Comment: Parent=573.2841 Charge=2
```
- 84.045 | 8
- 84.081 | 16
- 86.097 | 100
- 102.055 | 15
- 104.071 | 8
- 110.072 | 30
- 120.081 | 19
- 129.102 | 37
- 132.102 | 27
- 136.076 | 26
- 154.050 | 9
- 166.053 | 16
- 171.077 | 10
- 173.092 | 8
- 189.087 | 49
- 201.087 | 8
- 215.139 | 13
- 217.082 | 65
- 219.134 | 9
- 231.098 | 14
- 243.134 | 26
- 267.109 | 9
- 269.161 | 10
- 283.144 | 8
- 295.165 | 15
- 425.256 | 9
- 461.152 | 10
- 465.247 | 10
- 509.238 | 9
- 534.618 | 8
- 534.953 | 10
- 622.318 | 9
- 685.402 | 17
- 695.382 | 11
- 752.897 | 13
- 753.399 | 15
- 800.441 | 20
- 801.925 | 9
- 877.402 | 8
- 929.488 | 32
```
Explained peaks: {"132.102": "y1 +L", "269.161": "y2 +H", "800.441": "y6", "929.488": "y7 +E", "465.247": "y7++", "217.082": "b2 +SE", "461.152": "b4 +ED", "877.402": "b7 +IFR", "189.087": "a2", "84.045": "E-H2O immonium", "86.097": "L/I immonium", "102.055": "E immonium", "110.072": "H immonium", "120.081": "F immonium"}
Matches: {"SEEDIFRHL": "99%"}
Mods: none; Calculated mass: 1144.5513 Da; Explained intensity: 54%; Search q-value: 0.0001; Measured neutral mass: 1144.554 Da; Order not shown by the fragments: S1-E2, I5-R7

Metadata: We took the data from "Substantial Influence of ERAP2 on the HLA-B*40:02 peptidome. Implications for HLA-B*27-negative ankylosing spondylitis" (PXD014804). The sample originates from Homo sapiens. Sample details: strain: HMy2.C1R transfected with HLA-B*40:02; material: B lymphoblastoid cells; extract: HLA class I-bound peptides (W6/32 immunoaffinity, acid elution). The peptides went into the measurement without being digested by a protease. Peptides were fragmented with HCD and the spectra were recorded on Q Exactive.